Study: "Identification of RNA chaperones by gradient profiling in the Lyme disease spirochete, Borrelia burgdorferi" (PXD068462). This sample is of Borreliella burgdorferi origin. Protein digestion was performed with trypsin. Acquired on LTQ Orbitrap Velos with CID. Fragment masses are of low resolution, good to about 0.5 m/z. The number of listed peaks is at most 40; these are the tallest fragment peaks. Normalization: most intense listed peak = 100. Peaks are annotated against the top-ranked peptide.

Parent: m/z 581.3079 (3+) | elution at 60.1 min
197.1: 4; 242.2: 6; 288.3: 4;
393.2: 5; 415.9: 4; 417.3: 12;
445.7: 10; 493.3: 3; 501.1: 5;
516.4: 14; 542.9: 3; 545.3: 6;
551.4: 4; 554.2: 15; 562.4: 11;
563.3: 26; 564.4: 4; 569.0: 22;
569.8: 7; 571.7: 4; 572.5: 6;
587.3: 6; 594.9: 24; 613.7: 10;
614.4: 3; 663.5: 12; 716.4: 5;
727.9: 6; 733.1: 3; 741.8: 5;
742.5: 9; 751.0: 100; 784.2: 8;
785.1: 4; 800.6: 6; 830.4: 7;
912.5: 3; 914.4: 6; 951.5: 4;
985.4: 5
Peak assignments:
288.3  y2 +LR
417.3  y3 +E
516.4  y4 +V
587.3  y5 +A
716.4  y6 +E
830.4  y7 +N
415.9  y7 2+
501.1  y9 2+ +GI
551.4  y10 2+ +T
594.9  y11 2+ +S
751.0  y15 2+
800.6  y16 2+ +V
242.2  b3 +AAV
554.2  b7
912.5  b11
613.7  b14 2+ +NEA
663.5  b15 2+ +V
727.9  b16 2+ +E
First choice: AAVPSGASTGINEAVELR (0.99)
Chemical formula: C73H124N22O27; Error: +0.7 ppm; Explained intensity: 61%; Bond coverage: 11 of 17; Source protein: Enolase (eno, O51312); Protein's organism: Borreliella burgdorferi; Observed mass: 1740.902 Da; Stretches of unproven order: P4-A7, G10-I11, L17-R18